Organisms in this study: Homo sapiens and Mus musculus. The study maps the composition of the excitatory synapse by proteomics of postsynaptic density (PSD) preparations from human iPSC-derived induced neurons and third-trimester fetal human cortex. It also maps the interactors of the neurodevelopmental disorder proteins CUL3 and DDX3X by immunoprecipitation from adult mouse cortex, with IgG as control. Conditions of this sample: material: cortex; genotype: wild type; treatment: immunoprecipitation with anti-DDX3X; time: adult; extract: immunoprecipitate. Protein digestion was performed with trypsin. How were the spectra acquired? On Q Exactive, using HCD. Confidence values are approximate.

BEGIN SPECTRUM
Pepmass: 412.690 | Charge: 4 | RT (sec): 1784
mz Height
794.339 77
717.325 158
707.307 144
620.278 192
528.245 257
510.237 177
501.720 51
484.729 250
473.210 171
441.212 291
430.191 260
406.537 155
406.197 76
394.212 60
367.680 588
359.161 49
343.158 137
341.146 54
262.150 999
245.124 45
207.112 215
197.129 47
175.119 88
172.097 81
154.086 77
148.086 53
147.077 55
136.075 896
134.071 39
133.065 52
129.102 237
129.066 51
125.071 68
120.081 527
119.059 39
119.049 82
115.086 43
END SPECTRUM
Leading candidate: DKDAYSSFGSRGDSR 0.99
Theoretical neutral mass: 1646.7285 Da
Share of listed intensity explained: 65%
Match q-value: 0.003
Protein match: ATP-dependent RNA helicase DDX3X (Ddx3x, Q62167)
Species: Mus musculus
Precursor neutral mass: 1646.731 Da
Marked peaks: {"120.081": "immonium F", "136.075": "immonium Y", "175.119": "y(1)", "245.124": "y(2)-NH3", "262.150": "y(2)", "341.146": "b(3)-H2O", "367.680": "y(7)++", "430.191": "b(4)", "441.212": "y(8)++", "484.729": "y(9)++", "528.245": "y(10)++", "717.325": "y(7)-NH3"}